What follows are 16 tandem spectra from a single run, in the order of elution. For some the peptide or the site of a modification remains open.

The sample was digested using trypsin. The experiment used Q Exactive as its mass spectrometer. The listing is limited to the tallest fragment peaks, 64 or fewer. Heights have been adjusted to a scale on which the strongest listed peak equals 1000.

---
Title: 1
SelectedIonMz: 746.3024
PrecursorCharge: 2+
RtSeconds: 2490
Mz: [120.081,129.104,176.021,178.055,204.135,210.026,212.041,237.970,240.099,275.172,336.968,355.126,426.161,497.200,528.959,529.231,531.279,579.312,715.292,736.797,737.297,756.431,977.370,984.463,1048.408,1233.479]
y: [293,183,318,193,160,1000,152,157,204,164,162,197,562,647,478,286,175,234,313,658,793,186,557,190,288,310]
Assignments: 529.23 is y4, 715.29 is y6, 977.37 is y8, 1048.41 is y9, 1233.48 is y12, 240.10 is b2-H2O, 355.13 is b4-NH3, 426.16 is b5-NH3, 497.20 is b6-NH3, 736.80 is p-H2O^2, 737.30 is p-H2O^2 isotope
Sequence: QEGGAAMMADC(+57.02)HGR at M+1
ID confidence: very likely
Modifications: carbamidomethylation on C11 | Calculated monoisotopic mass: 1489.5861 Da | Measured neutral mass: 1490.590 Da (M+1 peak)

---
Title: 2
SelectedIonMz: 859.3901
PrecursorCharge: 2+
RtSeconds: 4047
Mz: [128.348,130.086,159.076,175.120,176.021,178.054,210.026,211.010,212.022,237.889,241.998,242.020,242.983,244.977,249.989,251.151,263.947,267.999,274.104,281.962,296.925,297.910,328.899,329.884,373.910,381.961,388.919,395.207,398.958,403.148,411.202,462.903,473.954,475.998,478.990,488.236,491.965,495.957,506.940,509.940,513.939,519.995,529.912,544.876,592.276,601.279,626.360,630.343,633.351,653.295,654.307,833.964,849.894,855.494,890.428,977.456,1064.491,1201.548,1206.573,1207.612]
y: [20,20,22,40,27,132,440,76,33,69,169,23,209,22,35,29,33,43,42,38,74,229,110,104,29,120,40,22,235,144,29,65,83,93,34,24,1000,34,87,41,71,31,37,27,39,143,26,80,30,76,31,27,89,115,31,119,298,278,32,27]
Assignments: 175.12 is y1, 630.34 is y6, 890.43 is y8, 977.46 is y9, 1064.49 is y10, 1201.55 is y11, 601.28 is y11^2, 159.08 is b2, 274.10 is b3, 403.15 is b4, 653.30 is b6, 592.28 is y11-H2O^2, 849.89 is p-H2O^2
Sequence: TGDEIHSSMEAGPMVR at M+1
ID confidence: near certain
Modifications: none | Calculated monoisotopic mass: 1715.7607 Da | Measured neutral mass: 1716.766 Da (M+1 peak)

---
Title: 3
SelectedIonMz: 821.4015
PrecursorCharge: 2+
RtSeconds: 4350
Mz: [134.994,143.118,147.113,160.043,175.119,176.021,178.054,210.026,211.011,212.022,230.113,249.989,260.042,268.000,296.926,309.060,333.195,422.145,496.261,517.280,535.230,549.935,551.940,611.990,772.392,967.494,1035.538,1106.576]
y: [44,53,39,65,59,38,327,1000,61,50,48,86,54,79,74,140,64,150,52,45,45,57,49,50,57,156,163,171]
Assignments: 147.11 is y1, 333.20 is y2, 496.26 is y3, 967.49 is y8, 230.11 is b3
Sequence: AGTSTQQSAELAYWK at M+1
ID confidence: very likely
Modifications: none | Calculated monoisotopic mass: 1639.7842 Da | Measured neutral mass: 1640.788 Da (M+1 peak)

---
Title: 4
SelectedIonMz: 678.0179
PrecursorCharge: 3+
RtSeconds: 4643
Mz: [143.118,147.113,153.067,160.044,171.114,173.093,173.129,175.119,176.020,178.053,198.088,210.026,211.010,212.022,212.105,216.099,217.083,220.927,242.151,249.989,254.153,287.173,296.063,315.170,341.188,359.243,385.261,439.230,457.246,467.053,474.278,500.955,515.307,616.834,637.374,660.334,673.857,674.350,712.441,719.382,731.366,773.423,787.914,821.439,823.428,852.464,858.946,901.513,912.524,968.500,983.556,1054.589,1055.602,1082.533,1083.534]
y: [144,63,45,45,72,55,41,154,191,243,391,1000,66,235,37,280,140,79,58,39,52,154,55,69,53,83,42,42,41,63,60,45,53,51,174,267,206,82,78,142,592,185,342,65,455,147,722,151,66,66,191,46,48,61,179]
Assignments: 175.12 is y1, 359.24 is y3, 474.28 is y4, 660.33 is y6, 773.42 is y7, 901.51 is y8, 515.31 is y9^2, 673.86 is y12^2, 731.37 is y13^2, 787.91 is y14^2, 823.43 is y15^2, 858.95 is y16^2, 216.10 is b3, 315.17 is b4, 457.25 is b6, 198.09 is b3-H2O, 439.23 is b6-H2O, 287.17 is a4, 143.12 is int. AV-CO, 171.11 is int. AV, 242.15 is int. AVA
Sequence: GSAVAALN(+0.98)DSDKKIGEDAIR at M+1
ID confidence: very likely
Modifications: deamidation on N8 | Calculated monoisotopic mass: 2030.0280 Da | Measured neutral mass: 2031.032 Da (M+1 peak)

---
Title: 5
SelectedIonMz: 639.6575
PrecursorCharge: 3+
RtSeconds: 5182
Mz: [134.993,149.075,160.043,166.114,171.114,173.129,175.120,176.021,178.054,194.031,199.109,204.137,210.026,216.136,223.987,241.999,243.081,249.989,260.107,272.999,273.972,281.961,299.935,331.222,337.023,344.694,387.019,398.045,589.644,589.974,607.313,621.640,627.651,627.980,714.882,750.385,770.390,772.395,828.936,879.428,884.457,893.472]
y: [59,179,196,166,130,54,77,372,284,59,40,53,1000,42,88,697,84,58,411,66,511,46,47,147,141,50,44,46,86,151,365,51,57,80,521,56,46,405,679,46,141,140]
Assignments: 175.12 is y1, 331.22 is y2, 166.11 is y2^2, 344.69 is y5^2, 607.31 is y10^2, 714.88 is y12^2, 772.40 is y13^2, 828.94 is y14^2, 260.11 is b2, 884.46 is y15-NH3^2, 243.08 is b2-NH3
Sequence: MQIDSKPEALDEIDRR at M+1
ID confidence: very likely
Modifications: none | Calculated monoisotopic mass: 1914.9469 Da | Measured neutral mass: 1915.951 Da (M+1 peak)

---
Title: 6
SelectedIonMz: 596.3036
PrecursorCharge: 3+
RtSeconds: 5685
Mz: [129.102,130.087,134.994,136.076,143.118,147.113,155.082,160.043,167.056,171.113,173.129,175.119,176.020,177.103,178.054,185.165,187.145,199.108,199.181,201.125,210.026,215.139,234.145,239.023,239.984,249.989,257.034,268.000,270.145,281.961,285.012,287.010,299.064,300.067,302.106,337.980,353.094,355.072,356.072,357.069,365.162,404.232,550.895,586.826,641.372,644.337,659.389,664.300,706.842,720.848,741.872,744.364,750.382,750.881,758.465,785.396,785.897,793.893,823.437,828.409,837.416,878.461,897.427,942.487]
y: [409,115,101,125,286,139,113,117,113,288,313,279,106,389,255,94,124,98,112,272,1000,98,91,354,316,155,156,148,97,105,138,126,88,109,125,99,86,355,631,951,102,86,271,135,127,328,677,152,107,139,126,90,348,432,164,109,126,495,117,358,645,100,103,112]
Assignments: 147.11 is y1, 234.15 is y2, 586.83 is y10^2, 644.34 is y11^2, 750.38 is y13^2, 793.89 is y14^2, 837.42 is y15^2, 201.13 is b2, 664.30 is b12^2, 720.85 is b13^2, 129.10 is y1-H2O, 130.09 is y1-NH3, 741.87 is y13-NH3^2, 785.40 is y14-NH3^2, 828.41 is y15-H2O^2, 270.15 is b3-H2O, 173.13 is a2, 750.88 is y13^2 isotope, 785.90 is y14-NH3^2 isotope
Sequence: LSSPDDHVVLPEIISK + a potassium ion in place of a proton (+37.956 Da) (site open)
ID confidence: very likely
Measured neutral mass: 1785.889 Da

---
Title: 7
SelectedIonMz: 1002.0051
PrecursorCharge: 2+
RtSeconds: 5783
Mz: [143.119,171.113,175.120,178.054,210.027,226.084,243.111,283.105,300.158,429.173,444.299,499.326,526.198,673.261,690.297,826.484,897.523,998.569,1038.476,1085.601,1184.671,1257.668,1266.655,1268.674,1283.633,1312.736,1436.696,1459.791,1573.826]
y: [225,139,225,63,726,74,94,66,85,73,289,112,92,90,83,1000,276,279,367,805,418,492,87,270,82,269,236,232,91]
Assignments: 175.12 is y1, 444.30 is y4, 826.48 is y8, 897.52 is y9, 998.57 is y10, 1085.60 is y11, 1184.67 is y12, 1312.74 is y13, 1459.79 is y14, 1573.83 is y15, 243.11 is b2, 429.17 is b4, 690.30 is b6, 226.08 is b2-NH3, 283.11 is b3-NH3, 526.20 is b5-NH3, 673.26 is b6-NH3, 143.12 is int. GL-CO, 171.11 is int. GL
Sequence: NQGENFQVSTAPGLDGIVR at M+1
ID confidence: near certain
Modifications: none | Calculated monoisotopic mass: 2000.9916 Da | Measured neutral mass: 2001.996 Da (M+1 peak)

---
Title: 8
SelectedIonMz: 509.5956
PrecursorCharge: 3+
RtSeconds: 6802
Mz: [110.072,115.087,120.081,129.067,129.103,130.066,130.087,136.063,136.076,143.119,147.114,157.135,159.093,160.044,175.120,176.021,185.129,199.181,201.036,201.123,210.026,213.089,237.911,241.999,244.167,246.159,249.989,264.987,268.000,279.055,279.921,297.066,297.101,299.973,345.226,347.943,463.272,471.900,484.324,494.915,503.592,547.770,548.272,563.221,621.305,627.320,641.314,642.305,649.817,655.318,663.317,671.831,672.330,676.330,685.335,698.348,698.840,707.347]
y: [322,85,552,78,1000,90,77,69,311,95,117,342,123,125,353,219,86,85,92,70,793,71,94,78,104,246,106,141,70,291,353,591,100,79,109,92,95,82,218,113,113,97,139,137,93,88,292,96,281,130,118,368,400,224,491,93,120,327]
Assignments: 175.12 is y1, 246.16 is y2, 547.77 is y10^2, 621.31 is y11^2, 671.83 is y12^2, 707.35 is y13^2, 471.90 is y13^3, 185.13 is b2, 663.32 is y12-NH3^2, 698.35 is y13-H2O^2, 698.84 is y13-NH3^2, 157.14 is a2, 503.59 is p-H2O^3, 120.08 is F immonium, 672.33 is y12^2 isotope
Sequence: LATFPPLVFAGEAR, carrying a calcium ion in place of two protons (+37.947 Da) at an undetermined site
ID confidence: long shot
Measured neutral mass: 1525.765 Da

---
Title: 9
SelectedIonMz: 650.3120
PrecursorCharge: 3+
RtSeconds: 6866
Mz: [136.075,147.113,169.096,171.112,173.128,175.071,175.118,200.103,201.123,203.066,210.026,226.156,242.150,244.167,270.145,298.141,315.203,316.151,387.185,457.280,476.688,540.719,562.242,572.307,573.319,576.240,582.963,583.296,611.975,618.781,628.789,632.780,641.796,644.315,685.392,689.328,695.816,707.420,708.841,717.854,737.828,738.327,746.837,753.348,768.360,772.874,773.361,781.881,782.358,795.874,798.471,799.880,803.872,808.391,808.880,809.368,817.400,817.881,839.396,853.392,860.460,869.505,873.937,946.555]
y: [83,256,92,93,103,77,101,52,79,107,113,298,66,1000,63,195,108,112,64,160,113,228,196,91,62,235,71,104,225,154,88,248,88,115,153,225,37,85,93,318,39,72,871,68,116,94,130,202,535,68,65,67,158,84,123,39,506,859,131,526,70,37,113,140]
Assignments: 147.11 is y1, 244.17 is y2, 315.20 is y3, 457.28 is y5, 572.31 is y6, 685.39 is y7, 798.47 is y8, 869.51 is y9, 689.33 is y14^2, 717.85 is y15^2, 781.88 is y16^2, 817.40 is y17^2, 873.94 is y18^2, 582.96 is y18^3, 611.98 is y19^3, 203.07 is b2, 316.15 is b3, 387.19 is b4, 226.16 is y2-H2O, 708.84 is y15-H2O^2, 772.87 is y16-H2O^2, 773.36 is y16-NH3^2, 808.39 is y17-H2O^2, 808.88 is y17-NH3^2, 298.14 is b3-H2O, 768.36 is b9-NH3, 175.07 is a2, 644.32 is p-H2O^3, 169.10 is int. AP, 173.13 is int. SL-CO, 200.10 is int. AQ, 201.12 is int. SL, 583.30 is y18^3 isotope
Sequence: DSLAQGAAAEQAIIDAAAPK plus a calcium ion in place of two protons (+37.947 Da), site not determined
ID confidence: very likely
Measured neutral mass: 1947.914 Da

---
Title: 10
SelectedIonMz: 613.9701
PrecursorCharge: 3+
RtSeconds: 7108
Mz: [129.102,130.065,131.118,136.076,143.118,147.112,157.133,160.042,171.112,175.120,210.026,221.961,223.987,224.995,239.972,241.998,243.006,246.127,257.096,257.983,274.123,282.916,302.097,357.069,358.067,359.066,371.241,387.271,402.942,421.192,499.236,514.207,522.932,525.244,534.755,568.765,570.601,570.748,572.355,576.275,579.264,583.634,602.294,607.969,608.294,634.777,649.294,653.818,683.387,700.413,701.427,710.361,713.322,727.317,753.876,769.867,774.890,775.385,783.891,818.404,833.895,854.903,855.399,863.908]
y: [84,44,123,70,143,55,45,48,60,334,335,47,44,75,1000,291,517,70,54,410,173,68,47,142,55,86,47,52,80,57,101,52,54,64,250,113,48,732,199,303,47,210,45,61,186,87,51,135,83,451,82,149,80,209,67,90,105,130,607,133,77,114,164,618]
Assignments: 175.12 is y1, 387.27 is y3, 572.36 is y5, 700.41 is y6, 568.77 is y9^2, 653.82 is y11^2, 710.36 is y12^2, 783.89 is y13^2, 522.93 is y13^3, 863.91 is y14^2, 576.28 is y14^3, 274.12 is b2, 421.19 is b3, 683.39 is y6-NH3, 774.89 is y13-H2O^2, 775.39 is y13-NH3^2, 854.90 is y14-H2O^2, 855.40 is y14-NH3^2, 246.13 is a2, 607.97 is p-H2O^3, 608.29 is p-NH3^3
Sequence: IC(+57.02)FLAVPWDQGQIVR with a potassium ion in place of a proton (+37.956 Da) (unlocalised)
ID confidence: very likely
Measured neutral mass: 1838.888 Da

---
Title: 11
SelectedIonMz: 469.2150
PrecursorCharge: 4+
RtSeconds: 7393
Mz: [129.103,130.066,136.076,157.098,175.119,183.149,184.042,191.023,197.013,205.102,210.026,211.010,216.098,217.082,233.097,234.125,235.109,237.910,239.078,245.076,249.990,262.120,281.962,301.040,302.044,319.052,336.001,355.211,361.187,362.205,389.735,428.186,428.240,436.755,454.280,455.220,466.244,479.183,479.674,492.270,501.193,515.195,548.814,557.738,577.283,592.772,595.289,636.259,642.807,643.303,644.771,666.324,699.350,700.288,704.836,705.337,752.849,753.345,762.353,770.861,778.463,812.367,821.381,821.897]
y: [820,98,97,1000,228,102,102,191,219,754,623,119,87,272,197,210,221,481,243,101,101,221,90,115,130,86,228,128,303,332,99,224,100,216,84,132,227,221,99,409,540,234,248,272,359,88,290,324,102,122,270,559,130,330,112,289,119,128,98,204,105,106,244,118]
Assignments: 362.21 is y3, 577.28 is y10^2, 642.81 is y11^2, 699.35 is y12^2, 821.38 is y14^2, 233.10 is b2, 216.10 is y2-H2O, 217.08 is y2-NH3, 812.37 is b14-NH3^2, 205.10 is a2, 643.30 is y11^2 isotope
Sequence: TMDELMAQAIEQIKNT plus a calcium ion in place of two protons (+37.947 Da), site not determined
ID confidence: toss-up
Measured neutral mass: 1872.831 Da

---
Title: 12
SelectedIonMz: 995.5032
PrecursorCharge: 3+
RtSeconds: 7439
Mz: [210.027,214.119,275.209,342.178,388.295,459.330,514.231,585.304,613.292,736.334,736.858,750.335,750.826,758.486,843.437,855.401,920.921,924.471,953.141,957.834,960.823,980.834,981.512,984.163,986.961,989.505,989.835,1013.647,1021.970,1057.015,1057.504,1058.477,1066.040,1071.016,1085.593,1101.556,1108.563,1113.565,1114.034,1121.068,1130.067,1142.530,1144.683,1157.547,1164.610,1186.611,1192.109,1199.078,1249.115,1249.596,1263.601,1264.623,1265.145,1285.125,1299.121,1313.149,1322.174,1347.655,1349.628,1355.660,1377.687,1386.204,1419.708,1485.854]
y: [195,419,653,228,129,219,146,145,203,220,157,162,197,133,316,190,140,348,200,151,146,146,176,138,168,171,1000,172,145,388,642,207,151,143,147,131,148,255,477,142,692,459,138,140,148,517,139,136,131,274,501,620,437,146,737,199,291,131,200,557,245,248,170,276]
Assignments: nothing assigned
Sequence: not identified
Measured neutral mass: 2983.488 Da

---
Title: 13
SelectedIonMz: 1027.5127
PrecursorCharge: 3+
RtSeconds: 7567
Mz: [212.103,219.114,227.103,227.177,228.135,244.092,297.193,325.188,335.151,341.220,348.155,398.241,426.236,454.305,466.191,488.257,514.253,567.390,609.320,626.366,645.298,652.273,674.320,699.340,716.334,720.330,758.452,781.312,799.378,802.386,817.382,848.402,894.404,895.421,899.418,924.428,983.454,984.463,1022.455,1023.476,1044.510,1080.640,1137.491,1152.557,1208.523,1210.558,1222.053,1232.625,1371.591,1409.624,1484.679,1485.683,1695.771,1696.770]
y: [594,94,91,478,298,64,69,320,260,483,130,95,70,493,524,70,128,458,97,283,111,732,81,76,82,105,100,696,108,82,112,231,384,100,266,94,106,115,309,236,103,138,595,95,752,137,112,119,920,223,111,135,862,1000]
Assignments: 335.15 is y2, 466.19 is y3, 652.27 is y4, 781.31 is y5, 894.40 is y6, 1022.46 is y7, 1137.49 is y8, 1208.52 is y9, 1371.59 is y10, 1484.68 is y11, 1695.77 is y13, 227.18 is b2, 454.31 is b4, 567.39 is b5, 1080.64 is b10, 212.10 is int. PN, 228.14 is int. IN, 244.09 is int. DQ, 325.19 is int. NLP, 341.22 is int. IIN, 426.24 is int. TPNI, 488.26 is int. PNIY, 514.25 is int. PSTVE, 645.30 is int. PSTVEM, 674.32 is int. PNIYAD, 1485.68 is y11 isotope, 1696.77 is y13 isotope
Sequence: LIINLPSTVEMATPNIYADQIEWMC(+57.02)R at M+2
ID confidence: toss-up
Other contenders: LILNLPSTVEMATPNIYADQIEWMC(+57.02)R at M+2 (toss-up)
Measured neutral mass: 3079.516 Da (M+2 peak)

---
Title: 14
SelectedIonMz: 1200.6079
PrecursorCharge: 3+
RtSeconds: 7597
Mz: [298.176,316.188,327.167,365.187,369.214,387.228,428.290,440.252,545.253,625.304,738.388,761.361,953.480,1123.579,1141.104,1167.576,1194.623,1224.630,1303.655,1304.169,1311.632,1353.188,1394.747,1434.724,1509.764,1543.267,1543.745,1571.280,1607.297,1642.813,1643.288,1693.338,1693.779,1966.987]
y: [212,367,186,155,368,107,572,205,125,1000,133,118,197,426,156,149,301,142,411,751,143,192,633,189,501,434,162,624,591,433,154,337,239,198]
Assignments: 365.19 is y3, 625.30 is y5, 738.39 is y6, 953.48 is y8, 1123.58 is y10, 1224.63 is y11, 1394.75 is y13, 1509.76 is y14, 1966.99 is y18, 1303.66 is y23^2, 1353.19 is y24^2, 1434.72 is y25^2, 1571.28 is y28^2, 316.19 is b3, 387.23 is b4, 298.18 is b3-H2O, 369.21 is b4-H2O, 440.25 is b5-H2O
Sequence: TLTAAGTDYVYYSLIEAEKN(+0.98)GLTGISQLPYSMK at M+1
ID confidence: very likely
Modifications: deamidation on N20 | Calculated monoisotopic mass: 3597.7800 Da | Measured neutral mass: 3598.802 Da (M+1 peak)

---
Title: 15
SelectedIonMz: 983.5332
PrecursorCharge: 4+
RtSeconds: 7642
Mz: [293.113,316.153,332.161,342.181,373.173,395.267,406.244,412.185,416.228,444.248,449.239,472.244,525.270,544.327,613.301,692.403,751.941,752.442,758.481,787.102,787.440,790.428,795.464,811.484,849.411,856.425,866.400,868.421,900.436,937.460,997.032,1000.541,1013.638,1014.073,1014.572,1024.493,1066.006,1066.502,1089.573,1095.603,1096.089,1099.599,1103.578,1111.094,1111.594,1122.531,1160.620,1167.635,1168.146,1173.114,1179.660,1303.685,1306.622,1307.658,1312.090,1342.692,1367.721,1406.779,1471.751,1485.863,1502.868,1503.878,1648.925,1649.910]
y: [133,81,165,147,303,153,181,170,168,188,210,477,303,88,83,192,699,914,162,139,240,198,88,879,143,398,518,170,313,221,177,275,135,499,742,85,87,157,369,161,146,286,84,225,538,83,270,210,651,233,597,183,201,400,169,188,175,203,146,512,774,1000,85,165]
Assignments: 416.23 is y4, 544.33 is y5, 811.48 is y8, 406.24 is y8^2, 1502.87 is y15, 751.94 is y15^2, 1014.07 is y20^2, 1095.60 is y21^2, 316.15 is b3, 373.17 is b4, 472.24 is b5, 795.46 is b8, 1179.66 is b12, 1485.86 is y15-NH3, 444.25 is a5, 332.16 is int. PAY, 395.27 is int. PLIA, 412.19 is int. PADQ, 525.27 is int. PADQL, 752.44 is y15^2 isotope, 1014.57 is y20^2 isotope, 1503.88 is y15 isotope
Sequence: TDVGVPLIALAEYEVPAYPADQLPPELAAIPAVKPGSR at M+3
ID confidence: very likely
Modifications: none | Calculated monoisotopic mass: 3927.1034 Da | Measured neutral mass: 3930.104 Da (M+3 peak)

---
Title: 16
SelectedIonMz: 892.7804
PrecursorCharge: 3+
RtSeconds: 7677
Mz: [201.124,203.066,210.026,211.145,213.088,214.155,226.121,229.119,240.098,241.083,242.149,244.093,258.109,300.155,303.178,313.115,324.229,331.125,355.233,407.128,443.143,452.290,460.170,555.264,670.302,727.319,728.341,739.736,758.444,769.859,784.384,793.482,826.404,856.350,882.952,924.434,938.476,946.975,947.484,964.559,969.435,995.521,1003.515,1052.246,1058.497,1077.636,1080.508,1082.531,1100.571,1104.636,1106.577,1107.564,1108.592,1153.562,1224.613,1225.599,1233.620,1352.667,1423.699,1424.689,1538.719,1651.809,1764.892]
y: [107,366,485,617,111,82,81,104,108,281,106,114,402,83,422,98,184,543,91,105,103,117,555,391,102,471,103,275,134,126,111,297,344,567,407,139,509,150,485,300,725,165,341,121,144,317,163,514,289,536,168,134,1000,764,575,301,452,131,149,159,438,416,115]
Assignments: 303.18 is y3, 555.26 is y5, 727.32 is y7, 856.35 is y8, 969.44 is y9, 1082.53 is y10, 1153.56 is y11, 1224.61 is y12, 1352.67 is y13, 1423.70 is y14, 1538.72 is y15, 769.86 is y15^2, 1651.81 is y16, 826.40 is y16^2, 1764.89 is y17, 882.95 is y17^2, 946.98 is y18^2, 1003.52 is y19^2, 1108.59 is y21^2, 203.07 is b2, 331.13 is b3, 460.17 is b4, 670.30 is b6, 938.48 is y18-NH3^2, 313.12 is b3-H2O, 443.14 is b4-NH3, 201.12 is int. LD-CO, 211.15 is int. PL, 214.16 is int. IQ-CO, 229.12 is int. LD, 240.10 is int. QE-H2O, 242.15 is int. IQ, 244.09 is int. DQ, 258.11 is int. QE, 300.16 is int. LDA, 324.23 is int. PLI, 355.23 is int. LIQ, 452.29 is int. PLIQ, 947.48 is y18^2 isotope
Sequence: SDQEPLIQLLDAQAALLEGDHDGAR at M+1
ID confidence: near certain
Modifications: none | Calculated monoisotopic mass: 2674.3198 Da | Measured neutral mass: 2675.319 Da (M+1 peak)